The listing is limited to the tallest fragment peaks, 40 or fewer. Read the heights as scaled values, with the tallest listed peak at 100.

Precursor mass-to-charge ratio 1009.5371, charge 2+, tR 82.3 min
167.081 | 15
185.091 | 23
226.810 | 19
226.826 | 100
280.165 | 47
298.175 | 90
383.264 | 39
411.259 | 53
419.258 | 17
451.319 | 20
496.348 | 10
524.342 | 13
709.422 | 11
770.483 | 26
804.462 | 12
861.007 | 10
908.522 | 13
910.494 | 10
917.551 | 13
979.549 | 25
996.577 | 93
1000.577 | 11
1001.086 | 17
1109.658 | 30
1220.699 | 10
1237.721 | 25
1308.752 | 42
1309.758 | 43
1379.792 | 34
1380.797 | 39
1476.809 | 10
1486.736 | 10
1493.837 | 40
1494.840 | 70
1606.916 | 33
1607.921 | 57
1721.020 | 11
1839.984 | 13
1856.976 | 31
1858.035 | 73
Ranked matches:
#1 [TMTpro]-NISYQLFINAPYDR (tentative)
Annotation: 1380.797 is b9-H2O M+1 | 1379.792 is b9-H2O | 419.258 is b1 | 910.494 is b5 | 1486.736 is y12

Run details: The digestion used trypsin. Mass spectrometer used: Orbitrap Fusion Lumos.